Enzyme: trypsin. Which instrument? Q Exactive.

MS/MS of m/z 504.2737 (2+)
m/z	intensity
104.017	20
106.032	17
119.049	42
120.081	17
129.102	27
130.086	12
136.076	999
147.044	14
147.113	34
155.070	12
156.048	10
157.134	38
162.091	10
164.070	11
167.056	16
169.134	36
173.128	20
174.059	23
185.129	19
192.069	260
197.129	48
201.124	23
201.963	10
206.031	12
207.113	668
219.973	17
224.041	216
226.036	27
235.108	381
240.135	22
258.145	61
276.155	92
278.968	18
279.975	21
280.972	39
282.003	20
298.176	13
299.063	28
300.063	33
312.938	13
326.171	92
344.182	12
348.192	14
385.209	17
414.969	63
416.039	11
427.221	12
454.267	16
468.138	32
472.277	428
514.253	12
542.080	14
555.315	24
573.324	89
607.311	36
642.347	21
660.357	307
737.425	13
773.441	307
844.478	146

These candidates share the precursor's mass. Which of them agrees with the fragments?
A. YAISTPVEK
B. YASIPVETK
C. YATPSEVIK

YAISTPVEK, candidate A. How many b and y ions match? 9 for A, 5 for B and 4 for C.

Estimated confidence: 0.99
Annotation: 129.102 [y1-H2O]; 130.086 [y1-NH3]; 136.076 [imm(Y)]; 147.113 [y1]; 157.134 [int. AI-CO]; 169.134 [int. PV-CO]; 173.128 [int. IS-CO]; 185.129 [int. AI]; 197.129 [int. PV]; 201.124 [int. IS]; 207.113 [a2]; 235.108 [b2]; 258.145 [y2-H2O]; 276.155 [y2]; 298.176 [int. TPV]; 326.171 [int. PVE]; 348.192 [b3]; 385.209 [int. STPV]; 427.221 [int. TPVE]; 454.267 [y4-H2O]; 472.277 [y4]; 555.315 [y5-H2O]; 573.324 [y5]; 642.347 [y6-H2O]; 660.357 [y6]; 773.441 [y7]; 844.478 [y8]